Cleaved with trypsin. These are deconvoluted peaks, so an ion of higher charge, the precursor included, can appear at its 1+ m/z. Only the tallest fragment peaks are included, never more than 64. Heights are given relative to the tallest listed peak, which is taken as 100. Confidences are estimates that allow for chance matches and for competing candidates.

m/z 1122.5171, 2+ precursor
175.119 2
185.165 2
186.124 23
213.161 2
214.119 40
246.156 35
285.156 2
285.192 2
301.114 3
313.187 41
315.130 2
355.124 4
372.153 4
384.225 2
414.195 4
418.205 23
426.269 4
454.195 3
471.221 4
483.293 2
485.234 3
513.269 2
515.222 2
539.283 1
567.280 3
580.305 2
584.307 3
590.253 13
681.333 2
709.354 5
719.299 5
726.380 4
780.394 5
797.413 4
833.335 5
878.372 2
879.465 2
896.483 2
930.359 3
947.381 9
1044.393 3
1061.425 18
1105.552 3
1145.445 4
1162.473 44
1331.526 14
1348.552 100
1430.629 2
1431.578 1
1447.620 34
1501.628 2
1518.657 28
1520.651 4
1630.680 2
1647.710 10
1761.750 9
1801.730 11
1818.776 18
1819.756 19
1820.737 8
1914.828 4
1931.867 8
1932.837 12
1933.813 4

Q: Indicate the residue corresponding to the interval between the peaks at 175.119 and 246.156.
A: The residue matching the gap of 71.037 is alanine (A), residue mass 71.037.

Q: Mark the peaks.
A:
- y1 +R, 175.119
- y2 +A, 246.156
- y4 +GD, 418.205
- y6 +GD, 590.253
- y7 +E, 719.299
- y8 +N, 833.335
- y9 +N, 947.381
- y10 +N, 1061.425
- y11 +T, 1162.473
- y12 +W, 1348.552
- y13 +V, 1447.620
- y14 +A, 1518.657
- y15 +E, 1647.710
- y16 +N, 1761.750
- y17 +G, 1818.776
- b2 +NV, 214.119
- b3 +V, 313.187
- b4 +I, 426.269
- b5 +G, 483.293
- b7 +NE, 726.380
- b8 +A, 797.413
- b9 +V, 896.483
- y5-H2O, 515.222
- y9-NH3, 930.359
- y10-NH3, 1044.393
- y11-NH3, 1145.445
- y12-NH3, 1331.526
- y14-NH3, 1501.628
- y15-NH3, 1630.680
- y17-NH3, 1801.730
- y18-NH3, 1914.828
- b6-NH3, 580.305
- b7-NH3, 709.354
- b8-NH3, 780.394
- b9-NH3, 879.465
- a2, 186.124
- a3, 285.192
- internal VI-CO, 185.165
- internal VI, 213.161
- internal IGN, 285.156
- internal GNE, 301.114
- internal NEA, 315.130
- internal GNEA, 372.153
- internal VIGN, 384.225

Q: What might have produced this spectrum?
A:
* NVVIGNEAVWTNNNEGDGDAR, secure